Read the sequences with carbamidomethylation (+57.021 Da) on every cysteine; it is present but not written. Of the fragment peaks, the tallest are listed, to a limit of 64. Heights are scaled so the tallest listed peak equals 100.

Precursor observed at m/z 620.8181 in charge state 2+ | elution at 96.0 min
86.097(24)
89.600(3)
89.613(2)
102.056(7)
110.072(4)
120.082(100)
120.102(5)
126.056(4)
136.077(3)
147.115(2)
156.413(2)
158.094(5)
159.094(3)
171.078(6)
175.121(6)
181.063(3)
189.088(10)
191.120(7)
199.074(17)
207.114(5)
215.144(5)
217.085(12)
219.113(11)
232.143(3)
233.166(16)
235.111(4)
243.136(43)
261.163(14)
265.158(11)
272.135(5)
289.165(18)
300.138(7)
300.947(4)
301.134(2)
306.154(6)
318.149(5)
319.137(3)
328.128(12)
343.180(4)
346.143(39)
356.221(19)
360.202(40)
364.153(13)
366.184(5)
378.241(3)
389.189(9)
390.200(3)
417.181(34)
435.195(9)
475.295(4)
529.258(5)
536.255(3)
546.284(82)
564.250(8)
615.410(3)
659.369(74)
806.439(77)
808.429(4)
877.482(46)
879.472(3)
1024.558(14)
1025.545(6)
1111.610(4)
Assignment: ESFAFLWAGGR - high, 99%
Modifications: none | Precursor error: +14.5 ppm | Matched intensity: 77% | Bond coverage: 9 of 10 | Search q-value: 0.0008 | Source protein: Heterogeneous nuclear ribonucleoprotein U (HNRNPU, Q00839) | Location: 314-324 | Precursor neutral mass: 1239.622 Da
Interpreted peaks:
ion	m/z
imm L/I	86.097
a1	102.056
imm F	120.082
y1-NH3	158.094
imm W	159.094
y1	175.121
a2	189.088
FA-CO internal	191.120
b2-H2O	199.074
SF-CO internal	207.114
b2	217.085
FA internal	219.113
y2	232.143
FL-CO internal	233.166
SF internal	235.111
FL internal	261.163
y3-NH3	272.135
y3	289.165
y4-NH3	343.180
b3-H2O	346.143
y4	360.202
b3	364.153
FAF internal	366.184
b4-H2O	417.181
b4	435.195
y5-NH3	529.258
y5	546.284
b5-H2O	564.250
y6	659.369
y7	806.439
y8	877.482

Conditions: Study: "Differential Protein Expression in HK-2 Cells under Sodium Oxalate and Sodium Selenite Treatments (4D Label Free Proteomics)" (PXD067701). Sampled organism(s): Homo sapiens. Conditions of this sample: strain: HK-2; material: cells. The protein sample was treated with trypsin for digestion. Acquisition: HCD on Q Exactive.